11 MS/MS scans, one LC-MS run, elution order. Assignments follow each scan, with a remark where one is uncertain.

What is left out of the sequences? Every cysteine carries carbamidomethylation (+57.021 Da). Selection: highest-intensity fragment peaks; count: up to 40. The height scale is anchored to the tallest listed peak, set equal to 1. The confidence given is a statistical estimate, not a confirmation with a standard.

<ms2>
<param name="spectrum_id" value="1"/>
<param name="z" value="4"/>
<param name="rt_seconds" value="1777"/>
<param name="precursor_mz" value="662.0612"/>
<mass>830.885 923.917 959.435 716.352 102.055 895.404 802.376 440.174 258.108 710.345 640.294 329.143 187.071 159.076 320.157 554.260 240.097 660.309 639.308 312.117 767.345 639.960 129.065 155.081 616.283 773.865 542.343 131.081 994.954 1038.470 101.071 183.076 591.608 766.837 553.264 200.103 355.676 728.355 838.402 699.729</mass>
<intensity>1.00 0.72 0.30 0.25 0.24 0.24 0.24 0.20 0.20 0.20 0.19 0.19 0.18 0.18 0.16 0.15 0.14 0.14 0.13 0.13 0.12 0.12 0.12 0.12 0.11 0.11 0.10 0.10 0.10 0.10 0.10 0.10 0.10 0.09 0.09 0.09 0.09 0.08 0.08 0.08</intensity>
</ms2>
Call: QAEQLSAAGEGGDAGRMDTEEARPAK (0.90)
Molecular formula: C105H173N35O43S
Ion assignments: y16++ (830.885), y18++ (923.917), y19++ (959.435), y13++ (716.352), imm E (102.055), y17++ (895.404), y15++ (802.376), b4-NH3+ (440.174), internal EQ (258.108), b7-H2O+ (710.345), b6-NH3+ (640.294), b3+ (329.143), internal GE (187.071), internal SA (159.076), y16+++ (554.260), internal EQ-H2O (240.097), b6-H2O+ (639.308), b3-NH3+ (312.117), y19+++ (639.960), internal AG (129.065), y18+++ (616.283), y14++ (773.865), y5+ (542.343), internal SA-CO (131.081), y20++ (994.954), y21++ (1038.470), a1+ (101.071), b2-NH3+ (183.076), b5-NH3+ (553.264), b2+ (200.103), b7+ (728.355), b9-H2O+ (838.402)

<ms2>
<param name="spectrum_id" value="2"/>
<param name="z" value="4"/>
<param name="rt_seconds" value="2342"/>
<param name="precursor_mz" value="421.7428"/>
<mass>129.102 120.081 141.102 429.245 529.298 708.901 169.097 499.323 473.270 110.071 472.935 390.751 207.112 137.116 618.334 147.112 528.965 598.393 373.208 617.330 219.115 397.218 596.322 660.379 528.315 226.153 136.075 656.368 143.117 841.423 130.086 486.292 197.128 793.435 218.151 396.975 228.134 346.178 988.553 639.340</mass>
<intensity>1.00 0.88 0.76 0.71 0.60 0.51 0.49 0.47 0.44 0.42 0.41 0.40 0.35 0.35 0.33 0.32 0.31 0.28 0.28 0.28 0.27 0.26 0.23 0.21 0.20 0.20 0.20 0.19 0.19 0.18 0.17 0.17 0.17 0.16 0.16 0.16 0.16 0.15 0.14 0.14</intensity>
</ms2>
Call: VPAPKDVLAHQVPNAK (0.99)
Molecular formula: C76H126N22O21
Ion assignments: y1-H2O+ (129.102), y4+ (429.245), y13++ (708.901), y13+++ isotope (473.270), imm H (110.071), y13+++ (472.935), y1+ (147.112), y15+++ (528.965), y7++ (397.218), y11++ (596.322), y12++ (660.379), y5+ (528.315), y6+ (656.368), y1-NH3+ (130.086), b2+ (197.128), y7+ (793.435), y2+ (218.151), y15++++ (396.975), y6-NH3+ (639.340)

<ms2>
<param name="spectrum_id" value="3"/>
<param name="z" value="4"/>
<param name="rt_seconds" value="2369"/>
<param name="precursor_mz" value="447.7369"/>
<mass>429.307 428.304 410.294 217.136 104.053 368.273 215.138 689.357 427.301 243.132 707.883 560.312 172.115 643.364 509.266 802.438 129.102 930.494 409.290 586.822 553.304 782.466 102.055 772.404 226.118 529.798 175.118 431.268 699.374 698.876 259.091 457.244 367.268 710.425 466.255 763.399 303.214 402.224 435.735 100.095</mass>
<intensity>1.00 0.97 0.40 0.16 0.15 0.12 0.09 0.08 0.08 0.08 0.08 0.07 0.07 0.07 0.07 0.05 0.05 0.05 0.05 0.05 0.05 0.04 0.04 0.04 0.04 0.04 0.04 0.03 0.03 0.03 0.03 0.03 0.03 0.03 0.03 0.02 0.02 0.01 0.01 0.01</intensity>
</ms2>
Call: MLEELNKQIEEQKR (0.99)
Molecular formula: C75H130N22O26S
Ion assignments: a2+ (217.136), imm M (104.053), y5+ (689.357), y11++ (707.883), y4+ (560.312), y10++ (643.364), y6+ (802.438), y7+ (930.494), y9++ (586.822), imm E (102.055), y12++ (772.404), y8++ (529.798), y1+ (175.118), y3+ (431.268), y11-NH3++ (699.374), y11-H2O++ (698.876), y7-NH3++ (457.244), y12-H2O++ (763.399), y2+ (303.214)

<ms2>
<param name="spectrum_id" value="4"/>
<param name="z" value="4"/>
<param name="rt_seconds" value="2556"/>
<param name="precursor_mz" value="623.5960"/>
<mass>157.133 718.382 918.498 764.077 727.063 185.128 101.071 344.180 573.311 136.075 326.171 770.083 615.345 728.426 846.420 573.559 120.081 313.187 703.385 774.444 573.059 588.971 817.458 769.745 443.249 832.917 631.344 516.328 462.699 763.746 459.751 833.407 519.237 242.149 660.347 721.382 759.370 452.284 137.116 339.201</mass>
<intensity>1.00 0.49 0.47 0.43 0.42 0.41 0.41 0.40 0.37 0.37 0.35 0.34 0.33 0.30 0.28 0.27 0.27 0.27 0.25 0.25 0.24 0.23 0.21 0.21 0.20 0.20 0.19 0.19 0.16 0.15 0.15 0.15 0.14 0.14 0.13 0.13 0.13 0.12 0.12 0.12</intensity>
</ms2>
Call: ALQALQQEHKAEIITVSDGRGVK (0.90)
Molecular formula: C107H183N33O35
Ion assignments: a2+ (157.133), y7+ (718.382), y9+ (918.498), y20+++ (727.063), b2+ (185.128), imm Q (101.071), y21+++ isotope (770.083), b3+ (313.187), y19+++ (703.385), y8+ (817.458), y21+++ (769.745), y6+ (631.344), y5+ (516.328), y9++ (459.751), internal LQ (242.149)

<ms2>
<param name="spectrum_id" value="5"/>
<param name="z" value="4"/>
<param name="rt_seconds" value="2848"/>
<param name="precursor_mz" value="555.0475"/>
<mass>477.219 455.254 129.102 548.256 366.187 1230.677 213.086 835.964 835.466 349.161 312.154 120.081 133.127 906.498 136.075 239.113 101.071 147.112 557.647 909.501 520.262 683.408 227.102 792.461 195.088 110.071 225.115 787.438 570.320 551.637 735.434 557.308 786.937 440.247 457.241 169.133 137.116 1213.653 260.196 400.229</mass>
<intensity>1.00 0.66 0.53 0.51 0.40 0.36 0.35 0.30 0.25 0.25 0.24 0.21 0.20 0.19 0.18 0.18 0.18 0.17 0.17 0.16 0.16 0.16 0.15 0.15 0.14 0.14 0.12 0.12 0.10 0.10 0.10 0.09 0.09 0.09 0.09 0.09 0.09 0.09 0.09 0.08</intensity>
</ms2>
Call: HGPGQAPDVKPVQNGSQLFIK (0.99)
Molecular formula: C99H157N29O29
Ion assignments: b5+ (477.219), y1-H2O+ (129.102), b6+ (548.256), y11+ (1230.677), internal PD (213.086), y15++ isotope (835.964), y15++ (835.466), b4+ (349.161), internal PDV (312.154), imm F (120.081), y8+ (906.498), b5++ (239.113), imm Q (101.071), y1+ (147.112), y15+++ isotope (557.647), a6+ (520.262), y7+ (792.461), b2+ (195.088), imm H (110.071), y14++ isotope (787.438), y6+ (735.434), y15+++ (557.308), y14++ (786.937), internal PDVK (440.247), y11-NH3+ (1213.653), y2+ (260.196)

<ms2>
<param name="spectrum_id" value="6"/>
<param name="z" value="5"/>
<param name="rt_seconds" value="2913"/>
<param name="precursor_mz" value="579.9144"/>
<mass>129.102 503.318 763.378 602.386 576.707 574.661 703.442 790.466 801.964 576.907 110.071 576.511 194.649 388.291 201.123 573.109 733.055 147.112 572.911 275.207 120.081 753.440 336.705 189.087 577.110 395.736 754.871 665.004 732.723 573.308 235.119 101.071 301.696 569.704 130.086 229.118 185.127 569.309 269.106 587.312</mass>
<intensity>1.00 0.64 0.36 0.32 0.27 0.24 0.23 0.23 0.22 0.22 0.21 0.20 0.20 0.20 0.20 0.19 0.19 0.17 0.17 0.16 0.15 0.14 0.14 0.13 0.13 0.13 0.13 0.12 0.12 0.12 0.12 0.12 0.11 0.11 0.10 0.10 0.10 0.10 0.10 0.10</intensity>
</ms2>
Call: KKDSQICELKYDKQIDLSTVDLKK (0.99)
Molecular formula: C126H215N33O42S
Ion assignments: b2++ (129.102), y4+ (503.318), y5+ (602.386), prec-NH3^5 isotope (576.707), y7+ (790.466), prec-NH3^5 2nd isotope (576.907), prec-NH3^5 (576.511), y3++ (194.649), y3+ (388.291), internal LS (201.123), y18+++ isotope (733.055), y1+ (147.112), y2+ (275.207), internal ST (189.087), prec-NH3^5 3rd isotope (577.110), y7++ (395.736), b12++ (754.871), b16+++ (665.004), y18+++ (732.723), imm Q (101.071), y5++ (301.696), y1-NH3+ (130.086), internal ID (229.118), b5+ (587.312)

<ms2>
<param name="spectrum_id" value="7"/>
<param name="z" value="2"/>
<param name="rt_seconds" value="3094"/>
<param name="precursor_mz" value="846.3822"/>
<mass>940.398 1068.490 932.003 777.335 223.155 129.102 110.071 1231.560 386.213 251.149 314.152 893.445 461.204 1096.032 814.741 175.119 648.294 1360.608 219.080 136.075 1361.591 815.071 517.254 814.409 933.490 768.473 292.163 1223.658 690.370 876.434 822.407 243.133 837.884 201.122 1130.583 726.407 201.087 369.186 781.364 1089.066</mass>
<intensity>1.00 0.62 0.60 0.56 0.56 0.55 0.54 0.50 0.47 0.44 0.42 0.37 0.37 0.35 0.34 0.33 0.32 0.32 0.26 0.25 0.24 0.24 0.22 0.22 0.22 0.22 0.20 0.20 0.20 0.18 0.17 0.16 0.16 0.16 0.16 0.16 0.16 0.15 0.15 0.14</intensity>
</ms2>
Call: MSIEYKYEMMPNR (0.99)
Molecular formula: C73H114N18O22S3
Ion assignments: y7+ (940.398), y8+ (1068.490), y6+ (777.335), y9+ (1231.560), y3+ (386.213), b3-H2O+ (314.152), b4+ (461.204), y1+ (175.119), y5+ (648.294), y10+ (1360.608), b2+ (219.080), imm Y (136.075), y4+ (517.254), internal YK (292.163), internal IE (243.133), internal SI (201.122), y3-NH3+ (369.186)

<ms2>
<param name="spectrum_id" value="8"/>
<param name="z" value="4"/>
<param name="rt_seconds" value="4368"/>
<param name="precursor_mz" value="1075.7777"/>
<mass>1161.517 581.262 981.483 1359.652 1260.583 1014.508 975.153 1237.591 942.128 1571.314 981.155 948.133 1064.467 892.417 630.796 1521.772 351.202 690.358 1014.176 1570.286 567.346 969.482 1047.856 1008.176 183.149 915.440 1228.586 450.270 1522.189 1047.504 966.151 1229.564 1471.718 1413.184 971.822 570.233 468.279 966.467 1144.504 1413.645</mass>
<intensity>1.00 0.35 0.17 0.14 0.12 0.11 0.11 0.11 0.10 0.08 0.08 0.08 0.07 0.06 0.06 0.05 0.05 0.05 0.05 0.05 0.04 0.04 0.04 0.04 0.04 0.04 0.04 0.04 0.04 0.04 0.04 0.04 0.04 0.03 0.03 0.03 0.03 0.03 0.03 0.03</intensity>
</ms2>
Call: VSMHDYEALHYDKEQLKEASVPLGTVVVPGDSDLELCR (0.60)
Ion assignments: y10+ (1161.517), y10++ (581.262), b26+++ isotope (981.483), y12+ (1359.652), y11+ (1260.583), b27+++ isotope (1014.508), b21++ (1237.591), b26+++ (981.155), b25+++ (948.133), y9+ (1064.467), y7+ (892.417), y11++ (630.796), y5+ (690.358), b27+++ (1014.176), b28++ (1570.286), internal PLGTVV (567.346), b21-H2O++ (1228.586), b25-NH3++ (1413.184), b5+ (570.233), internal PLGTV (468.279)

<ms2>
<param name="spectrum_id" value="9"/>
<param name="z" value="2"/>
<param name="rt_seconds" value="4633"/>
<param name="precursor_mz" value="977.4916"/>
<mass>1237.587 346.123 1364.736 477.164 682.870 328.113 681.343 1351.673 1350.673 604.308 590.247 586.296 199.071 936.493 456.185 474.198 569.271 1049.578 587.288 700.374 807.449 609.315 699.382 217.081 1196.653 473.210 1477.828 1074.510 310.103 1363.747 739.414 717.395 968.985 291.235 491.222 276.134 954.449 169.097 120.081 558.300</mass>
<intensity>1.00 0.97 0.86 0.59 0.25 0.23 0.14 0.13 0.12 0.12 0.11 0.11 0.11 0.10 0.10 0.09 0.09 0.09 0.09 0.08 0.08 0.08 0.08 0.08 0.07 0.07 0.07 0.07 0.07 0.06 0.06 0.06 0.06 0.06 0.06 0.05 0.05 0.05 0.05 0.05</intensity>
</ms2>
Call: QFNTLIPWCLPHTGNR (0.90)
Molecular formula: C88H132N26O23S
Ion assignments: y10+ (1237.587), y6+ (681.343), y11+ isotope (1351.673), y11+ (1350.673), b5+ (604.308), b5-H2O+ (586.296), b4-NH3+ (474.198), b6-H2O+ (699.382), b4-H2O+ (473.210), b6+ (717.395), prec-NH3++ (968.985), b4+ (491.222), b2+ (276.134), y8+ (954.449), imm F (120.081)

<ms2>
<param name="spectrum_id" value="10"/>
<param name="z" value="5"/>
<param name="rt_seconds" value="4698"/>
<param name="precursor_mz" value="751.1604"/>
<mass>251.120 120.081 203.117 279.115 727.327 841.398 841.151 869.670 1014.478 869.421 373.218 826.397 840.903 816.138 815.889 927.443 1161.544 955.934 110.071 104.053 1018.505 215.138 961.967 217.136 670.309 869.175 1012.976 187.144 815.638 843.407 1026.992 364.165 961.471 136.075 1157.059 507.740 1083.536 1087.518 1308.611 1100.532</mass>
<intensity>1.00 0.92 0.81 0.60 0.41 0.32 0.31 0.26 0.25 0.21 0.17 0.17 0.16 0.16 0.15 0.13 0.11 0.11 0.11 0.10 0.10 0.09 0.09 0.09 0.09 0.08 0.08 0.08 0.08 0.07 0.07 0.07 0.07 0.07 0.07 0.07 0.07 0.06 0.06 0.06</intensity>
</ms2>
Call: FMITGGNLQDSKDALHLAQTNGMFFSTVGCHPTR (0.90)
Molecular formula: C162H251N47O50S3
Ion assignments: a2+ (251.120), imm F (120.081), b2+ (279.115), y6+ (727.327), y9+ (1014.478), y3+ (373.218), y7+ (826.397), y8+ (927.443), y10+ (1161.544), y17++ (955.934), imm H (110.071), imm M (104.053), internal IT (215.138), y5+ (670.309), internal IT-CO (187.144), y6++ (364.165), b22++ (1157.059), y9++ (507.740), y11+ (1308.611)

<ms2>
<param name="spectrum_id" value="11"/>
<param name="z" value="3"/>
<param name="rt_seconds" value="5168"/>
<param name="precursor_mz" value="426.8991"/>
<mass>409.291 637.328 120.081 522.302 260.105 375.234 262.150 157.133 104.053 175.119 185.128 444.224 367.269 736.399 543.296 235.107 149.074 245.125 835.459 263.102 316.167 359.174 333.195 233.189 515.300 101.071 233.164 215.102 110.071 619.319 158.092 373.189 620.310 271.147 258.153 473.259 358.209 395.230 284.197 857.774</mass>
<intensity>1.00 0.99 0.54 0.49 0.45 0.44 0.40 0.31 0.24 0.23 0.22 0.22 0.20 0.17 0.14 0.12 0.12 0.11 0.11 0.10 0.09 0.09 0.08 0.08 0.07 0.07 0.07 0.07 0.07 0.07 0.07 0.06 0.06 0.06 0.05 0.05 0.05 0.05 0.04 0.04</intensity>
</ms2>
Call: ALMQVVDFLSR (0.99)
Molecular formula: C57H95N15O16S
Ion assignments: y5+ (637.328), imm F (120.081), y4+ (522.302), internal MQ (260.105), y3+ (375.234), y2+ (262.150), a2+ (157.133), imm M (104.053), y1+ (175.119), b2+ (185.128), b4+ (444.224), y6+ (736.399), b5+ (543.296), internal DF-CO (235.107), y2-NH3+ (245.125), y7+ (835.459), internal DF (263.102), b3+ (316.167), internal MQV (359.174), a5+ (515.300), imm Q (101.071), internal VD (215.102), y5-H2O+ (619.319), y1-NH3+ (158.092), internal LMQ (373.189), y8-H2O++ (473.259), y3-NH3+ (358.209)

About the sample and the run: The sample was obtained from Homo sapiens. Experimental condition: extract: whole proteome; method: triplex SILAC (light/medium/heavy), basic reversed-phase fractionation, Q Exactive; silac mix: light lenalidomide 1 uM, medium lenalidomide 10 uM, heavy DMSO; fraction: 07. Proteolytic enzyme: trypsin. Dissociation method: HCD.